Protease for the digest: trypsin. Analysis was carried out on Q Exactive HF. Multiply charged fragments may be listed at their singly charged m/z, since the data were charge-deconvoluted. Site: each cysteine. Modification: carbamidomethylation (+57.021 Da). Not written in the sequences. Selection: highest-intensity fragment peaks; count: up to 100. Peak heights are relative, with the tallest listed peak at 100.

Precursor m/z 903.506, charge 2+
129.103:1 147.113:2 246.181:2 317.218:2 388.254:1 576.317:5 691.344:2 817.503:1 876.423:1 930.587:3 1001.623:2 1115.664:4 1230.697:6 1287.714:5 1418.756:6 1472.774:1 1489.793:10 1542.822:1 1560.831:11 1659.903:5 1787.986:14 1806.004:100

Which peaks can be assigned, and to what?
1806.004 is prec; 1560.831 is b15; 1489.793 is b14; 1230.697 is b11; 1418.756 is b13; 576.317 is y6; 1287.714 is b12; 1659.903 is b16; 1115.664 is b10; 930.587 is b8; 317.218 is y3; 246.181 is y2; 691.344 is y7; 1001.623 is b9; 147.113 is y1; 388.254 is y4; 817.503 is b7; 876.423 is y9; 1472.774 is b14-17; 1542.822 is b15-18; 129.103 is y1-18

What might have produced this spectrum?
RPIHSILIANN[+0.9840]GMAAVK (confidence 99%)

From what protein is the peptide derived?
Acetyl-CoA carboxylase 1 (ACC1, Q38970), residues 35 to 51 (shared; other genes: 3).

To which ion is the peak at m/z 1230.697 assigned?
What appears at m/z 1230.697 is b11, namely the first 11 residues (RPIHSILIANN), charge 1+.